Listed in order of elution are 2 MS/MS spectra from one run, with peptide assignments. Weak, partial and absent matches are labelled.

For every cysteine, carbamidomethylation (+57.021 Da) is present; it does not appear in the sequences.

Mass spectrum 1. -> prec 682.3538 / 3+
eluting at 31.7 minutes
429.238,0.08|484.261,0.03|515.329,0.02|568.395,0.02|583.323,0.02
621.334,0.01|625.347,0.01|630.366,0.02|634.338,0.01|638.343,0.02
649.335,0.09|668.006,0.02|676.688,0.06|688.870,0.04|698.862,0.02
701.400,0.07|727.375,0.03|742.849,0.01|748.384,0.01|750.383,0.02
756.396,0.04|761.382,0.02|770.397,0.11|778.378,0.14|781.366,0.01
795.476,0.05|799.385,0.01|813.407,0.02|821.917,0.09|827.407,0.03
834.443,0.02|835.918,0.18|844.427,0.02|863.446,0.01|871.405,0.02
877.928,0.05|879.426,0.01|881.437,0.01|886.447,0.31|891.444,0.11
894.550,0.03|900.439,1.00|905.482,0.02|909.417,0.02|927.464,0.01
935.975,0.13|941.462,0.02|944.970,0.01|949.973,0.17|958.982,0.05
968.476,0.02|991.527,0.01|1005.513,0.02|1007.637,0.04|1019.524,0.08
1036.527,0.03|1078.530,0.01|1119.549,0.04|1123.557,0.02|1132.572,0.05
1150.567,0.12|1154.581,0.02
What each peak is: no assignments
Best hit: unassigned

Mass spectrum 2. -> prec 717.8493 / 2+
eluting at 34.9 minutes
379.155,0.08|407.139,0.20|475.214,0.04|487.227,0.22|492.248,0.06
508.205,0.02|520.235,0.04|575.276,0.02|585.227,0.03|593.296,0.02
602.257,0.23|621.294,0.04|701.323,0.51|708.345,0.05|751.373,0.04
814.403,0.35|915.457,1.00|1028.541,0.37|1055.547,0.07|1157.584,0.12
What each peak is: no assignments
Best hit: no reliable match

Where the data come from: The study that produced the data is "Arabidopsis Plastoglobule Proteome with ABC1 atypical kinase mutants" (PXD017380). Organism(s): Arabidopsis thaliana. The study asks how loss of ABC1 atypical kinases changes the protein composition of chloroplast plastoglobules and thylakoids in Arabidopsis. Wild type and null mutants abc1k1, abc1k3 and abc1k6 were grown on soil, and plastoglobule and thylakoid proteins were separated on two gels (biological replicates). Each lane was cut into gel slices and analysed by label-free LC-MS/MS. Thylakoids pelleted from leaf homogenate; plastoglobules released by sonication and floated on sucrose, lyophilized; SDS-PAGE, lanes cut into 7 or 9 slices, in-gel trypsin digestion; label-free nano-LC-MS/MS on Q Exactive. Recorded for this sample: strain: Col-0; time: 2.5 weeks growth; medium: soil, 16 hour photoperiod. Digest: trypsin. The mass spectrometer was Q Exactive.